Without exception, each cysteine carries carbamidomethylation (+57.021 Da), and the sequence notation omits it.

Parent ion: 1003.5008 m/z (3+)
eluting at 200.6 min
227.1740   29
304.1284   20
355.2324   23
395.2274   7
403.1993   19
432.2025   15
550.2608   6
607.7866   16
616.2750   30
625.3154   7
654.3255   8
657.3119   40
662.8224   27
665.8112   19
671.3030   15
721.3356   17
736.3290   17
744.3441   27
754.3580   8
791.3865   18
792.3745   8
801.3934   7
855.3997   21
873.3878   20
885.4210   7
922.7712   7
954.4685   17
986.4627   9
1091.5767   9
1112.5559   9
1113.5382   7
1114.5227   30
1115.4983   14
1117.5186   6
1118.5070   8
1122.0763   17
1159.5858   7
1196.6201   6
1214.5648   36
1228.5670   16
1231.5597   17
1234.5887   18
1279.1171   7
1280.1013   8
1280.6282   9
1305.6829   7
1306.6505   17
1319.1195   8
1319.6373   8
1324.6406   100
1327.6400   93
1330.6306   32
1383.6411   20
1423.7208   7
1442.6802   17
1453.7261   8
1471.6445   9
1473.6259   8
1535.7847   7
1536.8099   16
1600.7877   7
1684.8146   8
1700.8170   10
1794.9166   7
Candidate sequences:
1. IIQPPSCVLHYYNVPLCVTEETFTK | secure, 99%
Mods: only the fixed ones
Theoretical neutral mass: 3007.4824 Da
Share of listed intensity explained: 36%
Organism: Homo sapiens
Peak assignments: 227.1740 b2, 355.2324 b3, 395.2274 y3, 625.3154 y5, 654.3255 PPSCVL internal, 662.8224 y11^2, 754.3580 y6, 855.3997 y7, 885.4210 y22^3, 954.4685 y8, 1279.1171 y21^2, 1319.1195 y22-NH3^2, 1324.6406 y11, 1327.6400 y22^2, 1423.7208 y12, 1453.7261 b12-H2O, 1700.8170 y14

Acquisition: Material from Homo sapiens was analysed. Experimental condition: strain: LoVo. For these spectra the fragmentation method was HCD.